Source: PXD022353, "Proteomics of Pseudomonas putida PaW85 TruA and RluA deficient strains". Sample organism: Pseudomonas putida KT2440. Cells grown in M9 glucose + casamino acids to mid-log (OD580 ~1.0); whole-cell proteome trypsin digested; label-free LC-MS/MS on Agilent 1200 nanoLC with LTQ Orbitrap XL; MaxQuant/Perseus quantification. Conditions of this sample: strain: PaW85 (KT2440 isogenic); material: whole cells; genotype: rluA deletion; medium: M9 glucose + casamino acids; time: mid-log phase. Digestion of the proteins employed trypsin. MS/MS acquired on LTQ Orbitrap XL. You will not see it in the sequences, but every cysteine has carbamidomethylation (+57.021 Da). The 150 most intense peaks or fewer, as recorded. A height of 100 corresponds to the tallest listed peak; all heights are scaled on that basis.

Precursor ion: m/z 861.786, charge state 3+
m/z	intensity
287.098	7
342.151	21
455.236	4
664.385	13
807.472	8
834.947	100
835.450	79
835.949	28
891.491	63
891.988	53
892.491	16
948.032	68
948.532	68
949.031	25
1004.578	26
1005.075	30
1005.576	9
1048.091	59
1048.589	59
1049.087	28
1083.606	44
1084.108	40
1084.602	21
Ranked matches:
* DGGGMASLLLPEDVEIRVPSTVTAR	0.90
PTMs: none | Formula: C110H187N31O38S | Calculated mass: 2582.3374 Da | Cleavages seen: 8 of 24
What each peak is: 287.098 (b4+); 664.385 (y12++); 834.947 (y15++); 835.450 (y15++ isotope); 835.949 (y15++ 2nd isotope); 891.491 (y16++); 891.988 (y16++ isotope); 892.491 (y16++ 2nd isotope); 948.032 (y17++); 948.532 (y17++ isotope); 949.031 (y17++ 2nd isotope); 1004.578 (y18++); 1005.075 (y18++ isotope); 1005.576 (y18++ 2nd isotope); 1048.091 (y19++); 1048.589 (y19++ isotope); 1049.087 (y19++ 2nd isotope); 1083.606 (y20++); 1084.108 (y20++ isotope); 1084.602 (y20++ 2nd isotope)